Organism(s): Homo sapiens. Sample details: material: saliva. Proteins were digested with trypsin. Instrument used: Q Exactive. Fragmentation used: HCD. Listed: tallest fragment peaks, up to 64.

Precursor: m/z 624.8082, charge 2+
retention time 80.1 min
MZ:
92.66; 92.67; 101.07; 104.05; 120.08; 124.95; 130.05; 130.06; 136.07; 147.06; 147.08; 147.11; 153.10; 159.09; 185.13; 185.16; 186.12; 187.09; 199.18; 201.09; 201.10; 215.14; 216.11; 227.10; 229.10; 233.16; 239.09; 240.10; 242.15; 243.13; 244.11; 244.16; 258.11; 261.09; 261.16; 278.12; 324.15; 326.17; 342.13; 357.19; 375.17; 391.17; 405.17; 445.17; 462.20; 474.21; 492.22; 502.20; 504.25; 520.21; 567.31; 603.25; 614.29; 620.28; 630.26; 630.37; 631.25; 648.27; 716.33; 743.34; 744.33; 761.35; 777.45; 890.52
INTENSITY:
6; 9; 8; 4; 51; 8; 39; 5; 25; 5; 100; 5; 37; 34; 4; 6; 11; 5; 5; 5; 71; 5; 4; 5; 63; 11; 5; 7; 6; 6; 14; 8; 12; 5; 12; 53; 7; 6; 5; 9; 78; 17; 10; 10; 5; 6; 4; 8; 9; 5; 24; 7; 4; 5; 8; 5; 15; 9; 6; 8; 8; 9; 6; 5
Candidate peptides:
1. QEFGWLIPMQ 99%
Modified residues: none
Error: +0.8 ppm
Intensity explained: 69%
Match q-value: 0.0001
Protein: Liver carboxylesterase 1 (CES1, P23141)
Taxon: Homo sapiens
Neutral mass: 1247.602 Da
Cleavage: one end was not made by the enzyme
Stretches of unproven order: Q1-E2, G4-W5
Fragment assignments:
- y1, 147.08
- y2, 278.12
- y3, 375.17
- b2, 258.11
- b3, 405.17
- b5, 648.27
- b6, 761.35
- y1-NH3, 130.05
- y2-NH3, 261.09
- b2-H2O, 240.10
- b4-NH3, 445.17
- b5-H2O, 630.26
- b5-NH3, 631.25
- b6-H2O, 743.34
- b6-NH3, 744.33
- a1, 101.07
- a5, 620.28
- internal PM-CO, 201.10
- internal GW-CO, 216.11
- internal PM, 229.10
- internal GW, 244.11
- internal GWL, 357.19
- internal FGW, 391.17
- internal EFGW, 520.21
- Imm-M, 104.05
- Imm-F, 120.08
- Imm-W, 159.09